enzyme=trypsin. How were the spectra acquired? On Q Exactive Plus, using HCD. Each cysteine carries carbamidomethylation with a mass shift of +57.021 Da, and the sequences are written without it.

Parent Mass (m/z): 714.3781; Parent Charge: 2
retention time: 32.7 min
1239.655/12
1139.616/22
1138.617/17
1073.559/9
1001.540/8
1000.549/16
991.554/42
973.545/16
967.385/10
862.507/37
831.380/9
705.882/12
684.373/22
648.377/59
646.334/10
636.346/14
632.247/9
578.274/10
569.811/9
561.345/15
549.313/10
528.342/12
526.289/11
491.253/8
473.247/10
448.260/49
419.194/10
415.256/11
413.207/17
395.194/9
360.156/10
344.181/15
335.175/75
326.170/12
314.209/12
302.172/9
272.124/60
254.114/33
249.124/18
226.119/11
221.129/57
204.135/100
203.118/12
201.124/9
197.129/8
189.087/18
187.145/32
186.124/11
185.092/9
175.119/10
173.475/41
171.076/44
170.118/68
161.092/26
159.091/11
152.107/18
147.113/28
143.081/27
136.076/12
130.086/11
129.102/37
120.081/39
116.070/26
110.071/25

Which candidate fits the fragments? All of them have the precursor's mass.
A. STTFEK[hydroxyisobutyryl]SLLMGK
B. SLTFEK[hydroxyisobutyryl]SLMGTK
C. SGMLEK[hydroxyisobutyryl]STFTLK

STTFEK[hydroxyisobutyryl]SLLMGK, candidate A. b and y ions matched in the spectrum: 12 for A, 6 for B and 1 for C.

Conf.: 90%
Labelled peaks: 204.14 = y2 | 335.18 = y3 | 272.12 = b3-H2O | 648.38 = y6 | 221.13 = int(TF-CO) | 448.26 = y4 | 171.08 = b2-H2O | 991.55 = y8 | 120.08 = immonium F | 862.51 = y7 | 129.10 = y1-H2O | 147.11 = y1 | 161.09 = a2 | 1139.62 = y9 iso1 | 189.09 = b2 | 249.12 = int(TF) | 1138.62 = y9 | 973.55 = y8-H2O | 561.35 = y5 | 344.18 = int(EK[hydroxyisobutyryl]) | 314.21 = int(SLL) | 528.34 = int(K[hydroxyisobutyryl]SLL) | 1239.66 = y10 | 326.17 = int(EK[hydroxyisobutyryl]-H2O) | 130.09 = y1-NH3 | 415.26 = int(K[hydroxyisobutyryl]SL) | 186.12 = y2-H2O | 419.19 = b4-H2O | 569.81 = y9²⁺ | 302.17 = int(K[hydroxyisobutyryl]S) | 201.12 = int(SL) | 491.25 = int(FEK[hydroxyisobutyryl])